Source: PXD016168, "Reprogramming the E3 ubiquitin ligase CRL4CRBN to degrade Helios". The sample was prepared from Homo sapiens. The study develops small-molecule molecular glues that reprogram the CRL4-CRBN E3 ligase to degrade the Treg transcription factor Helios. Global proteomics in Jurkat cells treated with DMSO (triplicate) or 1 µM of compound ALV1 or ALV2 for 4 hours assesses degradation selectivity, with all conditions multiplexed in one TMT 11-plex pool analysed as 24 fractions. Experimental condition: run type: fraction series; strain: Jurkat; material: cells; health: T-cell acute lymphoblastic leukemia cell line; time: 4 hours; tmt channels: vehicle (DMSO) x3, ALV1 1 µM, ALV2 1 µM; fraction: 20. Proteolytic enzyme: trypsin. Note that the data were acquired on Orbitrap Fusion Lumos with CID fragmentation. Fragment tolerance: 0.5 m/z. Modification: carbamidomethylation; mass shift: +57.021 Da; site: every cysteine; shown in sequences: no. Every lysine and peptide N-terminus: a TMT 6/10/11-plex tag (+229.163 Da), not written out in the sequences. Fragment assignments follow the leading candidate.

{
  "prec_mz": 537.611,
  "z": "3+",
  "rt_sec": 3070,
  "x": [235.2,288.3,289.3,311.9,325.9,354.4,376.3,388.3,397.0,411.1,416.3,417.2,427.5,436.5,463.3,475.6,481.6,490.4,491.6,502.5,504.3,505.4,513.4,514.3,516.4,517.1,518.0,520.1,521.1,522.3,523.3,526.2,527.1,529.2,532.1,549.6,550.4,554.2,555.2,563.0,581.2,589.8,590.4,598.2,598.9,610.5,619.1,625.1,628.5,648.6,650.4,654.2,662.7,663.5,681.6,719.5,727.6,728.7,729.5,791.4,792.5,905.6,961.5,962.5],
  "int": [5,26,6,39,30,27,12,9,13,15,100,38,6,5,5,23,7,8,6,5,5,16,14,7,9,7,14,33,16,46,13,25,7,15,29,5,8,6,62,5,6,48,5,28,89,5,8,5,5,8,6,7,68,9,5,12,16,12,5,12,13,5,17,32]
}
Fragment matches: 288.3 is y2+ +LR, 791.4 is y6+, 961.5 is y8+ +GL, 416.3 is b2+ +GE, 513.4 is b3+ +P, 650.4 is b4+ +H, 325.9 is b4++, 354.4 is b5++ +G, 411.1 is b6++ +L, 475.6 is b7++ +E, 388.3 is a2+, 598.2 is y10++ or b9++, 662.7 is y11++ or b10++, 514.3 is b3+ isotope
Leading candidate: GEPHGLENMELR (confidence 99%)
Theoretical neutral mass: 1609.8085 Da; Intensity explained: 33%; Bonds covered: 7 of 11; Source protein: RE1-silencing transcription factor (REST, Q13127); Position in protein: 101-112; Taxon: Homo sapiens; Measured neutral mass: 1609.811 Da; Order not fixed by the main ion series: G1-E2, N8-E10, L11-R12